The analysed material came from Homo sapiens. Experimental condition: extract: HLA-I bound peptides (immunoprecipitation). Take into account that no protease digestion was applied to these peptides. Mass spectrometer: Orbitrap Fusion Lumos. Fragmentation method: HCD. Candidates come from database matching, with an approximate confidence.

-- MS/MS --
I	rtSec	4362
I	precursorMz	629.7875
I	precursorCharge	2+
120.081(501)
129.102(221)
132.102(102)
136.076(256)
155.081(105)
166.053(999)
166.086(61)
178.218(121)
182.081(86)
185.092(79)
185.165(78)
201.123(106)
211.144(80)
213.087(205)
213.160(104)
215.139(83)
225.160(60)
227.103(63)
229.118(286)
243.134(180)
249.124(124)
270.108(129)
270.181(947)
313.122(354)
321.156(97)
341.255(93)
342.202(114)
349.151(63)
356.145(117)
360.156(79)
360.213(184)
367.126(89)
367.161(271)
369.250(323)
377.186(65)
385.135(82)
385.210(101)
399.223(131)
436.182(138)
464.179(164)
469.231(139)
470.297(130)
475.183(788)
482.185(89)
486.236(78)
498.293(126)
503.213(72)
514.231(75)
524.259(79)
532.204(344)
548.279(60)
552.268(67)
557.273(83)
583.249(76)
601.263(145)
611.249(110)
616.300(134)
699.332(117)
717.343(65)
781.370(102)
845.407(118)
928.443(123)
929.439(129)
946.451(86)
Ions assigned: 166.053 y1 +M[+15.9949], 313.122 y2 +F, 503.213 b4, 616.300 b5 +L, 717.343 b6 +T, 845.407 b7 +Q, 946.451 b8 +T, 249.124 y2-CH4SO, 699.332 b6-H2O, 928.443 b8-H2O, 356.145 internal PEE, 469.231 internal PEEL, 120.081 imm. F, 929.439 b8-H2O+i
Proposed peptide: FPEELTQTFM[+15.9949] 0.99
PTMs: oxidation on M10
Elemental formula: C57H83N11O19S
Theoretical neutral mass: 1257.5587 Da
Bond coverage: 6 of 9
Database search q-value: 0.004
Source protein: Elongation factor 1-gamma (EEF1G, P26641)
Position in protein: 328-337
Observed mass: 1257.560 Da
Residues whose order the peaks leave open: F1-E4